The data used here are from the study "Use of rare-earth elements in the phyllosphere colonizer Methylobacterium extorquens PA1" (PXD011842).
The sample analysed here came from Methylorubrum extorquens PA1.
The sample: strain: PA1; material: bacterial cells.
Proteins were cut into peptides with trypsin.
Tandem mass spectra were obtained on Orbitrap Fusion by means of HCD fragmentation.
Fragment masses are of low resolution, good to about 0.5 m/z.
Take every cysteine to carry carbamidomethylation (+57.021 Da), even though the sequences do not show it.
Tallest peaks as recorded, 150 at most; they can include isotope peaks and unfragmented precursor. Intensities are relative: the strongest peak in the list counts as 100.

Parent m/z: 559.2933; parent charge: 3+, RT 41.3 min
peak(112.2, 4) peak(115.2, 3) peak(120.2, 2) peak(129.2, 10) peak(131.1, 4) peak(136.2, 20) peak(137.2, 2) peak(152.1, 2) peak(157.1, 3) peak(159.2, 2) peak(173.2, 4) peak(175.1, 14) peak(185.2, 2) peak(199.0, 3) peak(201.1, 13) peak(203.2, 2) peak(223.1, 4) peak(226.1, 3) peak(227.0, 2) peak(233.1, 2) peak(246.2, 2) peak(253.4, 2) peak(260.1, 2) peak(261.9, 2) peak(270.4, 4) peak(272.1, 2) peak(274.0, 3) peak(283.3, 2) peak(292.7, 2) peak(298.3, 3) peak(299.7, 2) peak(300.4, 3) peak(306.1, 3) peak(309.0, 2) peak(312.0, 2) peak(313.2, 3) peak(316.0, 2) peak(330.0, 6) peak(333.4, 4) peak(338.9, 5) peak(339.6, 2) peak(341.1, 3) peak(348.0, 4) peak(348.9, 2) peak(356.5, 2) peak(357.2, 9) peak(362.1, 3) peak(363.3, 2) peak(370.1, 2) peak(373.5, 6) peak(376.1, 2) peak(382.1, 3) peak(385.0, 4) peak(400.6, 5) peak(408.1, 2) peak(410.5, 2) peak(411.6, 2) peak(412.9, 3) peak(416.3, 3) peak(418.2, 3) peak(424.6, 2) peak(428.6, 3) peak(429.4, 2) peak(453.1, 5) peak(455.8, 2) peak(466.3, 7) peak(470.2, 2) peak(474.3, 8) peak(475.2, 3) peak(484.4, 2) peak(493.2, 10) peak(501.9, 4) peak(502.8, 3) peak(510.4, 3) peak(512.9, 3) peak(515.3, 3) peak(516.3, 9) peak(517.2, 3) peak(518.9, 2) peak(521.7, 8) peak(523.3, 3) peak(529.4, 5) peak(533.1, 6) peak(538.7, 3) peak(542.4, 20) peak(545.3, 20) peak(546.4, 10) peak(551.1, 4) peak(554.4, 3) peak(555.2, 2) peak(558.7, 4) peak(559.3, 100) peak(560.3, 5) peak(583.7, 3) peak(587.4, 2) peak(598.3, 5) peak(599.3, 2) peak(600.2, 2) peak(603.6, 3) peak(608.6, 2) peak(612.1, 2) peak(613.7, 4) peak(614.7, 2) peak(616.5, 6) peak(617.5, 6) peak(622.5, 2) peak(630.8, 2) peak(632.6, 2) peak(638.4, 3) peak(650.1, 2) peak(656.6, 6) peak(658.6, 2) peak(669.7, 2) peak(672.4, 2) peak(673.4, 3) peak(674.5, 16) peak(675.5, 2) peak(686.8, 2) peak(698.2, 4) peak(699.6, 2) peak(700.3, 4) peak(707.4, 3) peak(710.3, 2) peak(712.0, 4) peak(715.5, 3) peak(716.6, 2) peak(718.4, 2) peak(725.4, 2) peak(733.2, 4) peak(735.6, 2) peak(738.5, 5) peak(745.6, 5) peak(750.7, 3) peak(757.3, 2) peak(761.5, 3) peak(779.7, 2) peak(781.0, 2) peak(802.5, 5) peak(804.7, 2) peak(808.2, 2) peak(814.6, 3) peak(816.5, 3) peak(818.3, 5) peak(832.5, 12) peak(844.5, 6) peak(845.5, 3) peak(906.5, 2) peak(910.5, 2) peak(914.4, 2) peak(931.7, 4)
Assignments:
  175.1 y1
  474.3 y4
  545.3 y5
  674.5 y6
  832.5 y8
  529.4 b4
  616.5 b5
  357.2 b6^2+
  844.5 b7
  466.3 b8^2+
  501.9 b9^2+
  493.2 b9-H2O^2+ or b9-NH3^2+
  475.2 y4 iso1
  675.5 y6 iso1
  845.5 b7 iso1
Sequences that fit:
1. LRQMSPMSAEATVVR (confident, 99%)
Theoretical neutral mass: 1674.8545 Da | Mass error: +2.1 ppm | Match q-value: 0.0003